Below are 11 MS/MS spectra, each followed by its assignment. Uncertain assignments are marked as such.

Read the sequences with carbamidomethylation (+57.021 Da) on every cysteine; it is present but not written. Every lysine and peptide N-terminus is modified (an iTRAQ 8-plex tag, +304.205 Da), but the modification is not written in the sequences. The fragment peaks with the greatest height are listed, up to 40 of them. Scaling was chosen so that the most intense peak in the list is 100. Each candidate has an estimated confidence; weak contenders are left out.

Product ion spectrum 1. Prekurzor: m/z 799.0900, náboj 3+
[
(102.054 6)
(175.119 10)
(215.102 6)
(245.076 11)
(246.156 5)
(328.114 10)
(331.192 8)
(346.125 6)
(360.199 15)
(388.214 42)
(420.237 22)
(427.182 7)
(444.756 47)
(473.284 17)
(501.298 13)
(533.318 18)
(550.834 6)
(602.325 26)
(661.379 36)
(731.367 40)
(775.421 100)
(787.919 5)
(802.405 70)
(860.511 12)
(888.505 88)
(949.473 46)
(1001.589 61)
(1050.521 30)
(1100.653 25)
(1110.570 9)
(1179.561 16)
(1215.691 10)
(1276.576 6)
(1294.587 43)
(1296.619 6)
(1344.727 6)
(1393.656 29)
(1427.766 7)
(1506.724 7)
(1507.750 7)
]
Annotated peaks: 175.119 = y1, 246.156 = y2, 360.199 = y3, 473.284 = y4, 602.325 = y5, 731.367 = y6, 802.405 = y7, 949.473 = y8, 1050.521 = y9, 1179.561 = y10, 1294.587 = y11, 1393.656 = y12, 1506.724 = y13, 420.237 = b1, 533.318 = b2, 661.379 = b3, 775.421 = b4, 888.505 = b5, 1001.589 = b6, 1100.653 = b7, 1215.691 = b8, 1344.727 = b9, 1276.576 = y11-H2O, 1427.766 = b10-H2O, 860.511 = a5, 215.102 = VD internal, 245.076 = DE internal, 328.114 = DET-H2O internal, 346.125 = DET internal, 102.054 = immonium E
Peptide matches:
#1 DLQNLLVDETFAEEINAR via the M+1 peak - 99%

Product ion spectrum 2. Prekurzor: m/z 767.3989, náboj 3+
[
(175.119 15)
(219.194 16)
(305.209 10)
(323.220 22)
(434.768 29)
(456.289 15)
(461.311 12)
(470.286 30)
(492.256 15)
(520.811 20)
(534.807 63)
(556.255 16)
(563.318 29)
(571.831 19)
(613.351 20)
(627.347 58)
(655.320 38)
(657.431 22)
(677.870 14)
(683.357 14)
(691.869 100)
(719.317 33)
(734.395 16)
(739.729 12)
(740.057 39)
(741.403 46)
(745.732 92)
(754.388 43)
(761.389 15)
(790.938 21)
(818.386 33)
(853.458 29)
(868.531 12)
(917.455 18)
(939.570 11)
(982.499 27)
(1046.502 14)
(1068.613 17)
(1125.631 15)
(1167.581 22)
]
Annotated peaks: 175.119 = y1, 556.255 = y4, 719.317 = y5, 818.386 = y6, 917.455 = y7, 1046.502 = y8, 461.311 = b1, 657.431 = b3, 868.531 = b5, 434.768 = b5²⁺, 939.570 = b6, 470.286 = b6²⁺, 1068.613 = b7, 534.807 = b7²⁺, 1125.631 = b8, 563.318 = b8²⁺, 627.347 = b9²⁺, 691.869 = b10²⁺, 741.403 = b11²⁺, 790.938 = b12²⁺, 492.256 = y4-CH4SO, 655.320 = y5-CH4SO, 754.388 = y6-CH4SO, 853.458 = y7-CH4SO, 982.499 = y8-CH4SO, 1167.581 = y10-CH4SO, 683.357 = b10-NH3²⁺, 745.732 = precursor-CH4SO³⁺, 761.389 = precursor-NH3³⁺
Peptide matches:
#1 RPVPNAEGQEVVYFSM(ox)R via the M+1 peak - 99%

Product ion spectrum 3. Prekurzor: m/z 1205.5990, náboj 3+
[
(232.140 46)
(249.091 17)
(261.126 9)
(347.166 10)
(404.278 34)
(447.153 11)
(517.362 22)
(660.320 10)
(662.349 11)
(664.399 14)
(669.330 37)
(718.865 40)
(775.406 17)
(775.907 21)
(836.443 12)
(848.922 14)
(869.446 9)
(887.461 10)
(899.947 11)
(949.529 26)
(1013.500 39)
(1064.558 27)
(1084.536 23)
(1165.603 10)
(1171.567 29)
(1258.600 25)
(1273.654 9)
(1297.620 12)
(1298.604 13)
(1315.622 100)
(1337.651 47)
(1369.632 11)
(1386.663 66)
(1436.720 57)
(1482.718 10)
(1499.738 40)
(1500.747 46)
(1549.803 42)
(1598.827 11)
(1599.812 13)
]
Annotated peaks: 232.140 = y2, 347.166 = y3, 662.349 = y6, 887.461 = y8, 404.278 = b1, 517.362 = b2, 664.399 = b3, 836.443 = b5, 949.529 = b6, 1064.558 = b7, 1165.603 = b8, 1337.651 = b10, 1436.720 = b11, 1549.803 = b12, 869.446 = y8-H2O, 1013.500 = y10-H2O, 1084.536 = y11-H2O, 1171.567 = y12-H2O, 1258.600 = y13-H2O, 1315.622 = y14-H2O, 1386.663 = y15-H2O, 1499.738 = y16-H2O, 1273.654 = b10-CH4SO, 261.126 = IM(ox) internal, 1500.747 = y16-H2O+i
Peptide matches:
#1 VIM(ox)GDIDTGDVLMTSEVLAGSSAGSPQTTLDGR via the M+1 peak - 90%

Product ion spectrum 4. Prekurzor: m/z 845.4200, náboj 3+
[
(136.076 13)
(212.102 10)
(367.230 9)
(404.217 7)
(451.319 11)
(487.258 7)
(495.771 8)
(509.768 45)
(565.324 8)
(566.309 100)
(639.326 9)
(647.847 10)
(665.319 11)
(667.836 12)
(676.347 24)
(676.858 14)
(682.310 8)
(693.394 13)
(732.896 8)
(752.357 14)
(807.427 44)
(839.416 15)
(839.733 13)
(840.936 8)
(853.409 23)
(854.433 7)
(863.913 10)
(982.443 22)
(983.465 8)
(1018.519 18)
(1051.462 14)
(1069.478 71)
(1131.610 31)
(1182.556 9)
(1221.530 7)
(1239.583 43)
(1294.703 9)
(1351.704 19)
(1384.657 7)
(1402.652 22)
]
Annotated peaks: 665.319 = y5, 752.357 = y6, 853.409 = y7, 982.443 = y8, 1069.478 = y9, 1182.556 = y10, 1239.583 = y11, 1402.652 = y12, 863.913 = y15²⁺, 565.324 = b2, 693.394 = b3, 807.427 = b4, 1018.519 = b6, 1131.610 = b7, 1351.704 = b9, 1051.462 = y9-H2O, 1384.657 = y12-H2O, 839.416 = precursor-NH3³⁺, 212.102 = NP internal, 136.076 = immonium Y
Peptide matches:
#1 M(ox)LQNPNLYGISETSFLDDR via the M+1 peak - 99%

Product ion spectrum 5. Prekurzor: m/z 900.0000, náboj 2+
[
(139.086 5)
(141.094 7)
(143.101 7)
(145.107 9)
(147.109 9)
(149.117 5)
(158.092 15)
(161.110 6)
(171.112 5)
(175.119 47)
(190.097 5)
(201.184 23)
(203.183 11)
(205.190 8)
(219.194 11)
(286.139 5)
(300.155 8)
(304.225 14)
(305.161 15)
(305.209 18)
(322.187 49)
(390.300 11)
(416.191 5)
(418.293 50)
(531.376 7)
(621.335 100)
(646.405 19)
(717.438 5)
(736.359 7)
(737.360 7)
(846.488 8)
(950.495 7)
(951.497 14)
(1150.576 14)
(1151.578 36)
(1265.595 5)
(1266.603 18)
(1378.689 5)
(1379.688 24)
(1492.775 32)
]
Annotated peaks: 175.119 = y1, 322.187 = y2, 621.335 = y5, 736.359 = y6, 950.495 = y8, 1150.576 = y10, 1265.595 = y11, 1378.689 = y12, 418.293 = b1, 531.376 = b2, 646.405 = b3, 717.438 = b4, 846.488 = b5, 158.092 = y1-NH3, 305.161 = y2-NH3, 390.300 = a1, 171.112 = GL internal, 286.139 = IDG internal, 300.155 = LDA internal, 737.360 = y6+i, 951.497 = y8+i, 1151.578 = y10+i, 1266.603 = y11+i, 1379.688 = y12+i
Peptide matches:
#1 LLDAETIDGLEFR via the M+3 peak - 99%

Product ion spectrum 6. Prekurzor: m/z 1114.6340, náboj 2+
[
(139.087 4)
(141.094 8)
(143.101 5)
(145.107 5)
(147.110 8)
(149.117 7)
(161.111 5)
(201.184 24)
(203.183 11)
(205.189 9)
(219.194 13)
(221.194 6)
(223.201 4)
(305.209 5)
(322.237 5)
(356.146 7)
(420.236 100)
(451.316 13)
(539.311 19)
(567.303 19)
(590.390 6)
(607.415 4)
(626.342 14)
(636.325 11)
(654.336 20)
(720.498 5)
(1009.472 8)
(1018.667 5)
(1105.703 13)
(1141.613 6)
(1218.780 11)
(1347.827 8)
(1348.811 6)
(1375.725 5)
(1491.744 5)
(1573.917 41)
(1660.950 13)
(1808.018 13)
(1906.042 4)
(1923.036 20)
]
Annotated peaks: 451.316 = y1, 607.415 = y2, 720.498 = y3, 1018.667 = y6, 1105.703 = y7, 1218.780 = y8, 1347.827 = y9, 1573.917 = y11, 1660.950 = y12, 1808.018 = y13, 420.236 = b1, 567.303 = b2, 654.336 = b3, 1009.472 = b6, 590.390 = y2-NH3, 636.325 = b3-H2O, 539.311 = a2, 626.342 = a3, 356.146 = PEE internal, 305.209 = whole tag
Peptide matches:
#1 DFSPEEISAQVLRK via the M+1 peak - 99%

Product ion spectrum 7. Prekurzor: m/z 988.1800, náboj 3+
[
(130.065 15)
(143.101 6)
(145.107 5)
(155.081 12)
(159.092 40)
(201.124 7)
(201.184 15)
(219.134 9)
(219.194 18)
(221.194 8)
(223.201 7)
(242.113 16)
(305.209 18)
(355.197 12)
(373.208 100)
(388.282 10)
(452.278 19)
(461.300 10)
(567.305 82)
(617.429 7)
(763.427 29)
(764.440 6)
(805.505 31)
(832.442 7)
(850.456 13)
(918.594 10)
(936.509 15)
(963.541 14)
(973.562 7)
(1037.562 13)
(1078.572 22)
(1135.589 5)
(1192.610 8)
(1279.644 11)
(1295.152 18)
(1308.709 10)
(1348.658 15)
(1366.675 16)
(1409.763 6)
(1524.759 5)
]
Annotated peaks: 219.134 = y2, 373.208 = y4, 805.505 = y5, 918.594 = y6, 1308.709 = y10, 1409.763 = y11, 452.278 = b1, 567.305 = b2, 763.427 = b4, 850.456 = b5, 963.541 = b6, 1078.572 = b7, 1135.589 = b8, 1192.610 = b9, 1279.644 = b10, 1366.675 = b11, 1295.152 = b19²⁺, 201.124 = y2-H2O, 355.197 = y4-H2O, 832.442 = b5-H2O, 1348.658 = b11-H2O, 155.081 = PG internal, 242.113 = PGS internal, 617.429 = ALK internal, 159.092 = immonium W, 305.209 = whole tag
Peptide matches:
#1 FDPVSLDGGSSWTGDM(ox)ALKPGSL via the M+1 peak - 99%

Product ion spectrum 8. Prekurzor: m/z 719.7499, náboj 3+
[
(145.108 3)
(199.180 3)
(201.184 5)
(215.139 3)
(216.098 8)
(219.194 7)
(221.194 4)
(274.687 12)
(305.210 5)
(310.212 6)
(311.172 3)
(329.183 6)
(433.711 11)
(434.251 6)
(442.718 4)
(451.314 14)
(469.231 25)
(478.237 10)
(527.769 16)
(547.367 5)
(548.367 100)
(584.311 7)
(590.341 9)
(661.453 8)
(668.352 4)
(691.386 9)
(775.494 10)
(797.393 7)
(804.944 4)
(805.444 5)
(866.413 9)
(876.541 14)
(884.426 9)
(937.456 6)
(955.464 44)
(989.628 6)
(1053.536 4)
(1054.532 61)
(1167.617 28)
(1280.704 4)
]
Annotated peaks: 451.314 = y1, 548.367 = y2, 274.687 = y2²⁺, 661.453 = y3, 775.494 = y4, 876.541 = y5, 989.628 = y6, 434.251 = b1, 668.352 = b3, 797.393 = b4, 884.426 = b5, 955.464 = b6, 1054.532 = b7, 1167.617 = b8, 1280.704 = b9, 866.413 = b5-H2O, 937.456 = b6-H2O, 215.139 = IT internal, 216.098 = TN internal, 311.172 = ITN-H2O internal, 329.183 = ITN internal, 305.210 = whole tag
Peptide matches:
#1 ESFESAVIITNLPK via the M+1 peak - 99%

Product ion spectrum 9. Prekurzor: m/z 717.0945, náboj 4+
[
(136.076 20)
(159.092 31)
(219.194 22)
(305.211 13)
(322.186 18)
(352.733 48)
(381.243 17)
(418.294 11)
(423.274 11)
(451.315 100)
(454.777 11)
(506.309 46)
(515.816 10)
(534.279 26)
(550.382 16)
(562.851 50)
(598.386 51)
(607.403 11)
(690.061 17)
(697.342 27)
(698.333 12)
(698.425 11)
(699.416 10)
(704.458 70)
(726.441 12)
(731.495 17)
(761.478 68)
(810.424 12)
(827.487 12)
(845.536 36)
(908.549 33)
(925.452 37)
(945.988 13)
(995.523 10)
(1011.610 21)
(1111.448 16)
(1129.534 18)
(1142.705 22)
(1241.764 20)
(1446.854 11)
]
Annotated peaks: 451.315 = y1, 598.386 = y2, 726.441 = y3, 827.487 = y4, 534.279 = b2, 697.342 = b3, 810.424 = b4, 925.452 = b5, 1129.534 = b7, 136.076 = immonium Y, 159.092 = immonium W, 305.211 = whole tag
Peptide matches:
#1 NDYIDFGWDSFDEETQFK via the M+1 peak - 99%

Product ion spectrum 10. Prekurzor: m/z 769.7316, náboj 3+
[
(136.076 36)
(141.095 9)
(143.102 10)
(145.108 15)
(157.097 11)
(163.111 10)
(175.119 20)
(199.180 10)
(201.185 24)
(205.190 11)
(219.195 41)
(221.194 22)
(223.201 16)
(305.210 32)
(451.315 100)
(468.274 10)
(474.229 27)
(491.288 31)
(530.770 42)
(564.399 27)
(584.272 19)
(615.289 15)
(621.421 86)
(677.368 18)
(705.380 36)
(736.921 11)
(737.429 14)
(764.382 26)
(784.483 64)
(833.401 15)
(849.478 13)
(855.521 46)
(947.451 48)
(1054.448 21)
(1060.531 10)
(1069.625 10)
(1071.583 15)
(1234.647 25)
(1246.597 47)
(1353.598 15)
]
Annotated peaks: none made
Peptide matches: unidentified

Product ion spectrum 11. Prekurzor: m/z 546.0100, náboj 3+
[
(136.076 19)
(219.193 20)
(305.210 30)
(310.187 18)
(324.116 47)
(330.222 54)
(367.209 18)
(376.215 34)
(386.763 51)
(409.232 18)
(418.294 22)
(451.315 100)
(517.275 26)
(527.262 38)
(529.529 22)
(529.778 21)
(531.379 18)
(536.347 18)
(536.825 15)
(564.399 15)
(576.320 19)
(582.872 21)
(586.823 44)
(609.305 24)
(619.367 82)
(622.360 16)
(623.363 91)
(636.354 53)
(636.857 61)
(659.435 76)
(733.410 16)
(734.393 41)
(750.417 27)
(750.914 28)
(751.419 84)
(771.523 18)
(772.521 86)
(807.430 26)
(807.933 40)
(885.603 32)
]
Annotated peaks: 451.315 = y1, 623.363 = y3, 751.419 = y4, 376.215 = y4²⁺, 418.294 = b1, 531.379 = b2, 659.435 = b3, 772.521 = b4, 885.603 = b5, 733.410 = y4-H2O, 734.393 = y4-NH3, 305.210 = whole tag
Peptide matches:
#1 LIQLLQN(deam)GK - 98%

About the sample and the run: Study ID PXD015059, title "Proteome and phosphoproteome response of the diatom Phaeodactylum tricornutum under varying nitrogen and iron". In terms of species, the sample is from Phaeodactylum tricornutum. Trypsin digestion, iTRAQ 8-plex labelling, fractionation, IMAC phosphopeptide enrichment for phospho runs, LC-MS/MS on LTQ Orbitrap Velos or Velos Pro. enzyme=trypsin. Recorded on LTQ Orbitrap Velos.